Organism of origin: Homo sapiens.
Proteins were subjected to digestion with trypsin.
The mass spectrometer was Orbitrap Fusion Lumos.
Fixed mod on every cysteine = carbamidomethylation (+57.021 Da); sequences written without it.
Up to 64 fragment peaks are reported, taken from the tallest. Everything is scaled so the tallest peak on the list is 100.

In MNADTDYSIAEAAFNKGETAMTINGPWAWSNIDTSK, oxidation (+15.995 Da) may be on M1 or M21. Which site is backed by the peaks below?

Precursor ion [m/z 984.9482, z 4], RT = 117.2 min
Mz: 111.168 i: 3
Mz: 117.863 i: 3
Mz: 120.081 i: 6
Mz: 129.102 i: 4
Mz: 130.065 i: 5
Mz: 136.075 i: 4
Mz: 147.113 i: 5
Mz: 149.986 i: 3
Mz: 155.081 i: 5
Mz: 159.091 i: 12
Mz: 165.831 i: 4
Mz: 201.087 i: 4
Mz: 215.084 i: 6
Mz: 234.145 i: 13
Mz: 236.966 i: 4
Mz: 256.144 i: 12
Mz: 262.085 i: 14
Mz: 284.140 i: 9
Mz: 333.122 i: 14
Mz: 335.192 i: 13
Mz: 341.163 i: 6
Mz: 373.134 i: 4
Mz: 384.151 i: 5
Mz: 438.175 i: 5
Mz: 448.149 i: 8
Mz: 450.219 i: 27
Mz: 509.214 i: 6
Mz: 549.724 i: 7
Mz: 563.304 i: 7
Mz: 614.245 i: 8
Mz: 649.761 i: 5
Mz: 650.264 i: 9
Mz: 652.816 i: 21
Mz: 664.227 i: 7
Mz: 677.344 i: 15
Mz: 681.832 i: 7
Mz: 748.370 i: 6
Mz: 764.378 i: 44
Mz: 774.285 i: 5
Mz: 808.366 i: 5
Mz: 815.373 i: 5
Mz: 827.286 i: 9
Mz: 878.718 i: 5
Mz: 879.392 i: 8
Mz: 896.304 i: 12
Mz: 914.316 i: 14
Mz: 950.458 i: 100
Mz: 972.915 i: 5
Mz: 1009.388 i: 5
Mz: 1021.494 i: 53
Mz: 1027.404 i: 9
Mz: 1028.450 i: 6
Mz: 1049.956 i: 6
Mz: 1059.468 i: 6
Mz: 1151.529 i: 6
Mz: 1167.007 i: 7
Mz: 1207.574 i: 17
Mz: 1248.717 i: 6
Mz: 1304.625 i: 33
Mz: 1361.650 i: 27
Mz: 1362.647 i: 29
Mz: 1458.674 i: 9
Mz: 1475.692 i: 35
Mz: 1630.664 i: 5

Modification at M1 explains b2 at 262.085, b3 at 333.122 and b8 at 914.316; modification at M21 does not. The site turns out to be M1: M(ox)NADTDYSIAEAAFNKGETAMTINGPWAWSNIDTSK.

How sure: almost certain
Peak annotations: [(120.08, "Imm-F"), (129.10, "y1-H2O"), (136.08, "Imm-Y"), (147.11, "y1"), (155.08, "internal GP"), (159.09, "Imm-W"), (201.09, "internal AE"), (234.15, "y2"), (256.14, "internal PW-CO"), (262.09, "b2"), (284.14, "internal PW"), (333.12, "b3"), (335.19, "y3"), (341.16, "internal GPW"), (384.15, "b4-CH4SO"), (448.15, "b4"), (450.22, "y4"), (563.30, "y5"), (652.82, "y11 2+"), (664.23, "b6"), (677.34, "y6"), (764.38, "y7"), (827.29, "b7"), (896.30, "b8-H2O"), (914.32, "b8"), (950.46, "y8"), (972.92, "b18 2+"), (1009.39, "b9-H2O"), (1021.49, "y9"), (1027.40, "b9"), (1049.96, "b20-H2O 2+"), (1207.57, "y10"), (1304.63, "y11"), (1361.65, "y12"), (1362.65, "y12 M+1"), (1458.67, "y13-NH3"), (1475.69, "y13"), (1630.66, "b15")]